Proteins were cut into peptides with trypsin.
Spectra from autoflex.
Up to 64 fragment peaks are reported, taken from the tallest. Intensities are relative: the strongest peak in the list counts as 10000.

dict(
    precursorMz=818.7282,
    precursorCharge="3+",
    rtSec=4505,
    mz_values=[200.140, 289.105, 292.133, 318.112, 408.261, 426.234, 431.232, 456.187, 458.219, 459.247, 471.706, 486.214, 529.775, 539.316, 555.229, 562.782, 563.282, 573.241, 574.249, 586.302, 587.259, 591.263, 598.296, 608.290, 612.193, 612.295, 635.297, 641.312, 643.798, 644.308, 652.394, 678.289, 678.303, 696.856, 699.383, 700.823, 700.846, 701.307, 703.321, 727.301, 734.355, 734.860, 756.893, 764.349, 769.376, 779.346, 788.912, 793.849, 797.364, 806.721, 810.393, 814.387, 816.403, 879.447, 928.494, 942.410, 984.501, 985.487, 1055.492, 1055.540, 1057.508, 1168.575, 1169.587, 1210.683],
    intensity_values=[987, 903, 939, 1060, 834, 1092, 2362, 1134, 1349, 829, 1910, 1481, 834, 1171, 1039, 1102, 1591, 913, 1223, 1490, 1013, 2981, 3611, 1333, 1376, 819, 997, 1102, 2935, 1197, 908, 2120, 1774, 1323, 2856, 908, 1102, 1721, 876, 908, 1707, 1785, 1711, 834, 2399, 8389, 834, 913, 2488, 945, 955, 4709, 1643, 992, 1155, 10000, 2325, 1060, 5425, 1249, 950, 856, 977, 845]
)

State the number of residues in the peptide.
Its length is 22 residues.

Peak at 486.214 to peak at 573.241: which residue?
Spacing 87.027 -> serine (S), residue mass 87.032.

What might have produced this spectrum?
LNEESGALLQC(+57.02)ALLYTSC(+57.02)AGQR [99%]

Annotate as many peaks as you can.
- a2, 200.140
- y4, 431.232
- a4, 458.219
- y8++, 471.706
- b4, 486.214
- b5, 573.241
- y5-NH3, 574.249
- y5, 591.263
- y6, 678.303
- b7, 701.307
- y13++, 764.349
- y7, 779.346
- b8-NH3, 797.364
- b8, 814.387
- y8, 942.410
- y9, 1055.492
- b10, 1055.540
- y10, 1168.575
- y10 13C, 1169.587

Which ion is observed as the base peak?
It is y8 at m/z 942.410: the last 8 residues (YTSCAGQR), charge 1+.